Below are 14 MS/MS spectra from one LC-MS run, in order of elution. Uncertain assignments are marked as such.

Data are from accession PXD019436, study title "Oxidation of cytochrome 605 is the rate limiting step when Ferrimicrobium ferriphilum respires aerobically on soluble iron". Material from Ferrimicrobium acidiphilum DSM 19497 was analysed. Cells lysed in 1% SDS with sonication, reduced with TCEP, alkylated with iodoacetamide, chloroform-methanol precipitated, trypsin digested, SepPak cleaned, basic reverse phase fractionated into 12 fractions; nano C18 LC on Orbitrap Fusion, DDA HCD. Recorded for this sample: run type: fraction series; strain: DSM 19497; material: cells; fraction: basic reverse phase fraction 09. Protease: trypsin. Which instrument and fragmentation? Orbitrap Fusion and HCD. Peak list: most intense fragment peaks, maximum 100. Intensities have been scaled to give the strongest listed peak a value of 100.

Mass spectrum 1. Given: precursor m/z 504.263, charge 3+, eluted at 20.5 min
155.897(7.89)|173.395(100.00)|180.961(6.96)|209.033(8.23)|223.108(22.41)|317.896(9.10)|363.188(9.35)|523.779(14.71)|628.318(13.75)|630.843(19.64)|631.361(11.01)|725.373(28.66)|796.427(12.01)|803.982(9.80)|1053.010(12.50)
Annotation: 223.11 (a2), 363.19 (y6 2+), 523.78 (y9 2+), 628.32 (y5), 630.84 (y11 2+), 725.37 (y6)
Top hit: SYITHLAPSTQHR [90%]
Bond coverage: 4 of 12
Species: Ferrimicrobium acidiphilum
Neutral mass: 1509.767 Da

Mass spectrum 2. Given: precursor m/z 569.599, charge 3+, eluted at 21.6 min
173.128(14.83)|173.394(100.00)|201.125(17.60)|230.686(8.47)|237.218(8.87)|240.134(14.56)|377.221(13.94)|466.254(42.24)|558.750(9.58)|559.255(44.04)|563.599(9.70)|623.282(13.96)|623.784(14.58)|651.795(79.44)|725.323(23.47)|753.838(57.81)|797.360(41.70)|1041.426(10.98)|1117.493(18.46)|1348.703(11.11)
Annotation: 173.13 (a2), 201.13 (b2), 240.13 (b3-H2O), 466.25 (y4), 559.26 (y10 2+), 563.60 (precursor-H2O 3+), 623.28 (y12 2+), 623.78 (y12 2+ M+1), 651.80 (y13 2+), 725.32 (y14 2+), 753.84 (y15 2+), 797.36 (y16 2+), 1117.49 (y10)
Top hit: LSGFGGAPNMGHDPHGR [90%]
Bond coverage: 7 of 16
Species: Ferrimicrobium acidiphilum
Neutral mass: 1705.775 Da

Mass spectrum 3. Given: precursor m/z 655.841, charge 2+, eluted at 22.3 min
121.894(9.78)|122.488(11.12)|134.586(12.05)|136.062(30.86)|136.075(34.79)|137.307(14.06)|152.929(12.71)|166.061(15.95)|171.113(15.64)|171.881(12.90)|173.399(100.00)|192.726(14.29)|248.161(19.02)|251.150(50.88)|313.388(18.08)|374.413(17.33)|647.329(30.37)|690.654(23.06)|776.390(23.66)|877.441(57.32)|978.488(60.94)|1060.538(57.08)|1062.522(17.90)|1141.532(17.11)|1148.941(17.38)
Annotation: 136.08 (imm. Y), 248.16 (y2), 251.15 (b2), 647.33 (precursor-NH3 2+), 1060.54 (y9)
Top hit: LHTSSYQFVTK [60%] / none of these [40%]
Neutral mass: 1309.667 Da

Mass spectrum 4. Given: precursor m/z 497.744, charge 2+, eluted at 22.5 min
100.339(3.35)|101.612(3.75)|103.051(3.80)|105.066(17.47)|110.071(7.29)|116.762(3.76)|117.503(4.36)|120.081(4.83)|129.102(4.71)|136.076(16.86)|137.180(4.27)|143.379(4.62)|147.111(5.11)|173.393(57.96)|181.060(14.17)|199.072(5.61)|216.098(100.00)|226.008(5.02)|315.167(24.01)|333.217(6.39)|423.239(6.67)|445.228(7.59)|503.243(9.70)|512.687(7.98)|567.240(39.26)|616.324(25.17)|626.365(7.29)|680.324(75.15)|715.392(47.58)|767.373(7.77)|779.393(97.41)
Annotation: 199.07 (b2-NH3), 216.10 (b2), 315.17 (b3), 503.24 (y4-CH4SO), 567.24 (y4), 616.32 (y5-CH4SO), 680.32 (y5), 715.39 (y6-CH4SO), 779.39 (y6)
Top hit: SQVLNMM[+15.9949]R [45%] / SQVLNM[+15.9949]MR [45%]
Localization is not certain.
Species: Ferrimicrobium acidiphilum
Neutral mass: 993.473 Da

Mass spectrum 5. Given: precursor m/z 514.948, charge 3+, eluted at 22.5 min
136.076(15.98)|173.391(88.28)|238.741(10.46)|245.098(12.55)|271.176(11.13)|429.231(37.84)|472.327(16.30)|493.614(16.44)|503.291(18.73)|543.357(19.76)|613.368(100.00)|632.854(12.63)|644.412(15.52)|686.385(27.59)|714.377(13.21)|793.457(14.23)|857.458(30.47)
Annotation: 245.10 (internal PM[+15.9949]), 429.23 (y7 2+), 493.61 (precursor-CH4SO 3+), 613.37 (y5), 686.39 (b7), 793.46 (y7-CH4SO), 857.46 (y7)
Top hit: SKGNVVTPM[+15.9949]PLVER [60%] / none of these [40%]
Neutral mass: 1541.822 Da

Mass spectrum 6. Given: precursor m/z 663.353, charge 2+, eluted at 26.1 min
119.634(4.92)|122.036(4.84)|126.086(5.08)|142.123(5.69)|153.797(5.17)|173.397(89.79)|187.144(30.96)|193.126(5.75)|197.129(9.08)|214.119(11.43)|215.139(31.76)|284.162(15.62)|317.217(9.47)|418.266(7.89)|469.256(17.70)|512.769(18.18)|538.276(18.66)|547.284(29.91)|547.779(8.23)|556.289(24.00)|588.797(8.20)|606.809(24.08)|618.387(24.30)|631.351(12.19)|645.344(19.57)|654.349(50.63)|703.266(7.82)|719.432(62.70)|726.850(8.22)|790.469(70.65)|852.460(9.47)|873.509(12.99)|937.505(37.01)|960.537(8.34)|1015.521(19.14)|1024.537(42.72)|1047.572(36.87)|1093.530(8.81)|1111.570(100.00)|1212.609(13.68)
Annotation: 187.14 (a2), 197.13 (b2-H2O), 215.14 (b2), 284.16 (b3-H2O), 317.22 (y3), 418.27 (y4), 469.26 (y9 2+), 512.77 (y10 2+), 547.28 (y11-H2O 2+), 547.78 (y11-NH3 2+), 556.29 (y11 2+), 606.81 (y12 2+), 618.39 (y6), 631.35 (precursor-CH4SO 2+), 654.35 (precursor-H2O 2+), 719.43 (y7), 790.47 (y8), 873.51 (y9-CH4SO), 937.51 (y9), 960.54 (y10-CH4SO), 1024.54 (y10), 1047.57 (y11-CH4SO), 1111.57 (y11), 1212.61 (y12)
Top hit: LTSSM[+15.9949]ATSLTGLK [99%]
Bond coverage: 9 of 12
Species: Ferrimicrobium acidiphilum
Neutral mass: 1324.691 Da

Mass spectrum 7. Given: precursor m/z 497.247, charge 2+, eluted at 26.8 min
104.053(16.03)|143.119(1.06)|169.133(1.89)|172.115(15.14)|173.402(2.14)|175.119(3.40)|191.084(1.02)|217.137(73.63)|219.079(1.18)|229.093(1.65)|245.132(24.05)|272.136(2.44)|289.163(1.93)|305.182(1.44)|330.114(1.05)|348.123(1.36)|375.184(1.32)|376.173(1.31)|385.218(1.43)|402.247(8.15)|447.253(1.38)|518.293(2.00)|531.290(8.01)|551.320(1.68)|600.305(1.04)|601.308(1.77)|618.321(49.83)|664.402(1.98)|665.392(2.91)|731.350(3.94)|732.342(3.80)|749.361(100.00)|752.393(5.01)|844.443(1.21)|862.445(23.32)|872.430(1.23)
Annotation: 104.05 (imm. M), 175.12 (y1), 191.08 (internal MS-CO), 217.14 (a2), 219.08 (internal MS), 245.13 (b2), 272.14 (y2-NH3), 289.16 (y2), 330.11 (internal MSE-H2O), 348.12 (internal MSE), 375.18 (y6 2+), 376.17 (b3), 385.22 (y3-NH3), 402.25 (y3), 531.29 (y4), 600.31 (y5-H2O), 618.32 (y5), 731.35 (y6-H2O), 732.34 (y6-NH3), 749.36 (y6), 844.44 (y7-H2O), 862.45 (y7)
Top hit: MLMSELNR [99%]
Bond coverage: 7 of 7
Species: Ferrimicrobium acidiphilum
Neutral mass: 992.479 Da
Looks chimeric with: GGNVLFVGTK, 2+, precursor 496.28. Ions: 229.09 (b3), 305.18 (y3), 551.32 (y5), 664.40 (y6)

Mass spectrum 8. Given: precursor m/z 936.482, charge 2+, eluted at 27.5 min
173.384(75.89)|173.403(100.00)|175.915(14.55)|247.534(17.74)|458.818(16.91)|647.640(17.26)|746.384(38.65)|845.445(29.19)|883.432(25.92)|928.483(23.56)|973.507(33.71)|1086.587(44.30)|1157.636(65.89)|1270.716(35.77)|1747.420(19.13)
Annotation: 746.38 (y7), 845.45 (y8), 973.51 (y9), 1086.59 (y10), 1157.64 (y11), 1270.72 (y12)
Top hit: SNANSQLALQVAQASQNK [90%]
Bond coverage: 6 of 17
Species: Ferrimicrobium acidiphilum
Neutral mass: 1870.949 Da

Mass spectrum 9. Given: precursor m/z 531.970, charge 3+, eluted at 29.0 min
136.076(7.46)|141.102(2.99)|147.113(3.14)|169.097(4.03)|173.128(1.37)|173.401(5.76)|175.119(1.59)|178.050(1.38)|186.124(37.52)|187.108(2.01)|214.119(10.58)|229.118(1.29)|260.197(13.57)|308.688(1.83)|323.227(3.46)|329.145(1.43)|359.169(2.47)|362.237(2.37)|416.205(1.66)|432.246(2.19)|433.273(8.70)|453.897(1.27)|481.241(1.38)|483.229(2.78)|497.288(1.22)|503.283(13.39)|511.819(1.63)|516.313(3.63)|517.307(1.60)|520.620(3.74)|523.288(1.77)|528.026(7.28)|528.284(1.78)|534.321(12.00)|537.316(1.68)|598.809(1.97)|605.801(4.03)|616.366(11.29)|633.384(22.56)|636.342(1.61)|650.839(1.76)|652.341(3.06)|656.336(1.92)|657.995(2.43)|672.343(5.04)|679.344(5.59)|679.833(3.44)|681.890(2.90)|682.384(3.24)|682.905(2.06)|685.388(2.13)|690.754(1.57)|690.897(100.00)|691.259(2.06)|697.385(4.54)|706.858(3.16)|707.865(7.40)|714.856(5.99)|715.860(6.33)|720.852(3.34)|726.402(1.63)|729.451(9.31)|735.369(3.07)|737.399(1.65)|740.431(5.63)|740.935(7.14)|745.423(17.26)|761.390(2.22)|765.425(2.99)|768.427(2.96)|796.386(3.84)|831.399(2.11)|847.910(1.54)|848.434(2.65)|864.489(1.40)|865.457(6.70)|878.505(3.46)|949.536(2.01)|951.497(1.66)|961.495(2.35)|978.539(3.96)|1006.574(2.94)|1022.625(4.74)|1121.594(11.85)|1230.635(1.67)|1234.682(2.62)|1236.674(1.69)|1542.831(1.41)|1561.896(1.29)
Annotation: 147.11 (y1), 186.12 (a2), 214.12 (b2), 229.12 (internal DL), 260.20 (y2), 308.69 (y6 2+), 329.15 (b3), 359.17 (internal DSR), 432.25 (y4), 503.28 (y5), 511.82 (y10 2+), 616.37 (y6), 633.38 (y12 2+), 681.89 (y13-H2O 2+), 682.38 (y13-NH3 2+), 690.90 (y13 2+), 729.45 (y7), 740.43 (y14 2+), 740.94 (y14 2+ M+1), 848.43 (b8-NH3), 865.46 (b8), 978.54 (b9), 1022.63 (y10)
Top hit: NVDSRPPVLIAGDLK [99%]
Bond coverage: 10 of 14
Species: Ferrimicrobium acidiphilum
Neutral mass: 1592.888 Da

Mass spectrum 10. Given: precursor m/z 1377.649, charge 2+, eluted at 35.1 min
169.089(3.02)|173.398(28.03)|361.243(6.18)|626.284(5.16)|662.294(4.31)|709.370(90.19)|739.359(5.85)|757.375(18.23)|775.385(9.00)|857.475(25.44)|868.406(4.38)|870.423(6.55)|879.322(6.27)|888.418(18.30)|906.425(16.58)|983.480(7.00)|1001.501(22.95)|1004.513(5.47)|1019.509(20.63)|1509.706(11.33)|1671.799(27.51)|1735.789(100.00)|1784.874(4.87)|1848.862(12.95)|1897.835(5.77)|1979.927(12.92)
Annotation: 361.24 (y3), 662.29 (b7), 757.38 (b8-H2O), 775.39 (b8), 857.48 (y8), 868.41 (y16 2+), 888.42 (b9-H2O), 906.43 (b9), 1001.50 (b10-H2O), 1004.51 (y9), 1019.51 (b10), 1509.71 (y14), 1671.80 (y16-CH4SO), 1735.79 (y16), 1784.87 (y17-CH4SO), 1848.86 (y17), 1897.84 (b18), 1979.93 (y18)
Top hit: TTDVTGSIMLPEGTEM[+15.9949]AM[+15.9949]PGDNITIK [90%]
Bond coverage: 8 of 25
Species: Ferrimicrobium acidiphilum
Neutral mass: 2753.283 Da

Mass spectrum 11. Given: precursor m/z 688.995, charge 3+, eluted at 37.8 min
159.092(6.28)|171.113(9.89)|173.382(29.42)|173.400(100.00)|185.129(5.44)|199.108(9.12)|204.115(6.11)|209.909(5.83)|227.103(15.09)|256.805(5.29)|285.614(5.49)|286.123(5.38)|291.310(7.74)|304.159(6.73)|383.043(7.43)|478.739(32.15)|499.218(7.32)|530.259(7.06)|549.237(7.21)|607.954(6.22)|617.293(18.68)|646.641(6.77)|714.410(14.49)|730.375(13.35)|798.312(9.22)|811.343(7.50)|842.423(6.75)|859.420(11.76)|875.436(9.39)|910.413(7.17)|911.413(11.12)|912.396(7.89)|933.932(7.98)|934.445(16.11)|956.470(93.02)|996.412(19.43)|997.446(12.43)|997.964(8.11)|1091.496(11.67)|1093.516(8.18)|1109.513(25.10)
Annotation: 159.09 (imm. W), 171.11 (a2), 199.11 (b2), 227.10 (internal PE), 304.16 (y2), 478.74 (y8 2+), 530.26 (y4), 617.29 (y5), 730.38 (y6), 859.42 (y7), 933.93 (y15 2+), 956.47 (y8), 996.41 (b8), 1091.50 (b9-H2O), 1109.51 (b9)
Top hit: TPPDFHDWIPEISPEER [99%]
Bond coverage: 8 of 16
Species: Ferrimicrobium acidiphilum
Neutral mass: 2063.963 Da

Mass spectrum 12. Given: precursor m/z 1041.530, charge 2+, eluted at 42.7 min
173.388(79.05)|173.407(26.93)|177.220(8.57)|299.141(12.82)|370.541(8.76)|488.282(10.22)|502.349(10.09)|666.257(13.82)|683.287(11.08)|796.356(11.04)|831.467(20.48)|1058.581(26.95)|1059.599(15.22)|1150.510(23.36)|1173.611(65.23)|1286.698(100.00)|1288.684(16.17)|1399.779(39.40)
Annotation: 299.14 (a2), 488.28 (y4), 666.26 (b6-NH3), 683.29 (b6), 796.36 (b7), 831.47 (y7), 1058.58 (y9), 1173.61 (y10), 1286.70 (y11), 1399.78 (y12)
Top hit: YYGGNQIIDQVETLAIER [90%]
Bond coverage: 6 of 17
Species: Ferrimicrobium acidiphilum
Neutral mass: 2081.045 Da

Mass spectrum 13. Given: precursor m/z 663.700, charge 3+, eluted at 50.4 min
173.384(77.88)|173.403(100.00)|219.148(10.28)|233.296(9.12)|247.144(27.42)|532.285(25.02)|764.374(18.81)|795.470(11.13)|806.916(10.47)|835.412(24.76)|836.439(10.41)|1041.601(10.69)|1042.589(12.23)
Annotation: 219.15 (a2), 247.14 (b2), 532.29 (y5), 764.37 (y7), 806.92 (y16-NH3 2+), 835.41 (y8), 1041.60 (b10)
Top hit: FVIPAELTGLLATMGQATR [90%]
Bond coverage: 5 of 18
Species: Ferrimicrobium acidiphilum
Neutral mass: 1988.078 Da

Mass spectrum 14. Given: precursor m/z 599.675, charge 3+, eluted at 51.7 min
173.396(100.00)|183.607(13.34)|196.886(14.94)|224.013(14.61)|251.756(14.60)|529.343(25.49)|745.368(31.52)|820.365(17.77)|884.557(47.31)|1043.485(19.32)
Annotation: 529.34 (y4), 745.37 (b6), 884.56 (y7)
Top hit: IPC[+57.0215]LFNPAELLLQLR [60%] / none of these [40%]
Neutral mass: 1796.003 Da